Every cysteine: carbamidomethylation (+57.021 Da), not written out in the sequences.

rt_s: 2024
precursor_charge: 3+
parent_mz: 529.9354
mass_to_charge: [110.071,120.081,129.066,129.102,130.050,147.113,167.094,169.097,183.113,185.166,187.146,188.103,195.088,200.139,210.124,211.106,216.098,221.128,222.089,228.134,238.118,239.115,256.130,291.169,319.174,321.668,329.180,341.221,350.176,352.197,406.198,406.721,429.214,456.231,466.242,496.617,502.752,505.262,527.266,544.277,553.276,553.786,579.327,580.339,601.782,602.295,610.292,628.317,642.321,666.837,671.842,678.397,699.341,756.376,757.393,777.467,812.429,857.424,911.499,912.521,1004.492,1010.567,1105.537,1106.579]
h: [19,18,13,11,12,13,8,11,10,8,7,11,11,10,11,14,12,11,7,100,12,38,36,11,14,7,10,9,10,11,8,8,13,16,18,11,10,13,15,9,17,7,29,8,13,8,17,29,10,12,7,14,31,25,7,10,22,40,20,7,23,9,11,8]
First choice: [Acetyl]-NVINTFTQTAHSGR (high)
Modified residues: acetylation on the N-terminus
Calculated monoisotopic mass: 1586.7801 Da
Precursor error: +2.7 ppm
Bond coverage: 10 of 13
Source protein: NADPH:adrenodoxin oxidoreductase, mitochondrial (FDXR, P22570)
Species: Homo sapiens
Neutral mass: 1586.784 Da
Residues whose order the peaks leave open: N1-V2, S12-R14
Fragment annotation: a2 228.134, y8 857.424, b2 256.130, y6 628.317, y7 756.376, y9 1004.492, H immonium 110.071, F immonium 120.081, y11^2+ 610.292, y10^2+ 553.276, y4 456.231, y5 527.266, y3 319.174, y11-NH3^2+ 601.782, y8^2+ 429.214, a1 129.066, int NT 216.098, b2-H2O 238.118, y12^2+ 666.837, int NT-CO 188.103, y10 1105.537, int INT 329.180, y9^2+ 502.752, a3 341.221

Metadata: Taxon: Homo sapiens. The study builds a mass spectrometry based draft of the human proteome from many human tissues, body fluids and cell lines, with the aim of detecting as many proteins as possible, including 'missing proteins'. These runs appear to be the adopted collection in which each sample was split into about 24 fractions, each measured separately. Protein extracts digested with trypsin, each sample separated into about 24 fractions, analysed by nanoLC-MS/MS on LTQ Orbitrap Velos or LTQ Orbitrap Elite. Digestion of the proteins employed trypsin. How were the ions fragmented? By HCD.